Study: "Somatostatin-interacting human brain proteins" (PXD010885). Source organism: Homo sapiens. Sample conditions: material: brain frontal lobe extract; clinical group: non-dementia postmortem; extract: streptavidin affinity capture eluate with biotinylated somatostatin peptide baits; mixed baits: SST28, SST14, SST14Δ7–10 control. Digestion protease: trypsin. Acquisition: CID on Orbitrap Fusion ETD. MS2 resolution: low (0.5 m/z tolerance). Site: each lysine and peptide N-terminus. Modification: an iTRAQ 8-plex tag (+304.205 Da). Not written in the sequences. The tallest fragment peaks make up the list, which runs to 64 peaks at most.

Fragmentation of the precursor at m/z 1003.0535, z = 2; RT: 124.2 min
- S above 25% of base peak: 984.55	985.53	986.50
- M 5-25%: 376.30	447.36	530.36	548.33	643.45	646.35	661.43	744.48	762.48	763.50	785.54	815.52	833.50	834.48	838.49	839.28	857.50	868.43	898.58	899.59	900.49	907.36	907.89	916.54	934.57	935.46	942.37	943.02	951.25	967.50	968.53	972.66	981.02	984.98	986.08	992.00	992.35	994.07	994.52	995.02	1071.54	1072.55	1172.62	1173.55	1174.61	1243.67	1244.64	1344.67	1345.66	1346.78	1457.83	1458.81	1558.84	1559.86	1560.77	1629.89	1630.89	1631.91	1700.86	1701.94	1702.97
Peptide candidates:
  AATITATSPGALWGLDR, probability 0.99
Mods: only the fixed ones; Formula: C82[13C]7H145N24[15N]O27; Explained intensity: 45%; Backbone bonds with an ion: 9 of 16; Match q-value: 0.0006; From protein: cAMP-dependent protein kinase type II-beta regulatory subunit (PRKAR2B, P31323); Residues: 233-249; Neutral mass: 2004.092 Da; Residues the ladder does not order: P9-L12, W13-R17
Annotated peaks: 646.35 (y5+); 984.55 (y9+); 1071.54 (y10+); 1172.62 (y11+); 1243.67 (y12+); 1344.67 (y13+); 1457.83 (y14+); 1558.84 (y15+); 1629.89 (y16+); 376.30 (b1+); 447.36 (b2+); 548.33 (b3+); 661.43 (b4+); 762.48 (b5+); 833.50 (b6+); 934.57 (b7+); 967.50 (y9-NH3+); 530.36 (b3-H2O+); 643.45 (b4-H2O+); 744.48 (b5-H2O+); 815.52 (b6-H2O+); 916.54 (b7-H2O+); 994.07 (parent-H2O++); 834.48 (b6+ iso1); 935.46 (b7+ iso1); 1072.55 (y10+ iso1); 1173.55 (y11+ iso1); 1244.64 (y12+ iso1); 1345.66 (y13+ iso1); 1630.89 (y16+ iso1)